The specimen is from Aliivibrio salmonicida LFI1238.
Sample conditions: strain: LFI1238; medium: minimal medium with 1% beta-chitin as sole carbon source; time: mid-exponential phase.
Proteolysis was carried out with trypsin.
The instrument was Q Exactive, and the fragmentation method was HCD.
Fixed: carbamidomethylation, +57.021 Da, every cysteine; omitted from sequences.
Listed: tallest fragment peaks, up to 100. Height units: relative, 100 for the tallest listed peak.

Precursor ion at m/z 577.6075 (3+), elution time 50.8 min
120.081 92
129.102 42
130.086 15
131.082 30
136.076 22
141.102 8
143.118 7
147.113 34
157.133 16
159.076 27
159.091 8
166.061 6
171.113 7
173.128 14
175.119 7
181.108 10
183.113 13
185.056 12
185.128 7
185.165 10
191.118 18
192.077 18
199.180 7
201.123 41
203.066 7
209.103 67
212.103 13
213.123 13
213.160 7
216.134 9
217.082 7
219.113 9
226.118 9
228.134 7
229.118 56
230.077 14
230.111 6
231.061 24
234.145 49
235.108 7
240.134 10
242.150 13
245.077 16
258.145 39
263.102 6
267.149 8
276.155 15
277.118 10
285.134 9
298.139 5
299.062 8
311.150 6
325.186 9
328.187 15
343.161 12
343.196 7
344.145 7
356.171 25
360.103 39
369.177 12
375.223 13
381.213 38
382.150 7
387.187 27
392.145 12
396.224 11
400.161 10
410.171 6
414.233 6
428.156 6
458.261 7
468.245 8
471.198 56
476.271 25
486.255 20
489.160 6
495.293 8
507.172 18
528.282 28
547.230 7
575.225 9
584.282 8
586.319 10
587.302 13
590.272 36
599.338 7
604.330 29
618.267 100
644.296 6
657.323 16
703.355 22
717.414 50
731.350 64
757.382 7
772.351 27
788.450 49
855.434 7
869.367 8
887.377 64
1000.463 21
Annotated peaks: 120.08 immonium F; 129.10 y1-H2O; 130.09 y1-NH3; 147.11 y1; 181.11 a2; 209.10 b2; 216.13 y2-H2O; 234.15 y2; 344.15 internal-IDD; 356.17 b3; 360.10 internal-DDE; 381.21 y3; 392.15 internal-DEF; 400.16 internal-HFD; 410.17 internal-FDF; 471.20 b4; 507.17 internal-DDEF; 528.28 y4; 547.23 internal-HFDF; 590.27 a5; 618.27 b5; 657.32 y5; 703.36 a6; 731.35 b6; 772.35 y6; 869.37 y7-H2O; 887.38 y7; 1000.46 y8
Proposed peptide: AHFDFIIDDEFFSK
Conf.: very strong
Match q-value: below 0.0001; Residues whose order the peaks leave open: A1-H2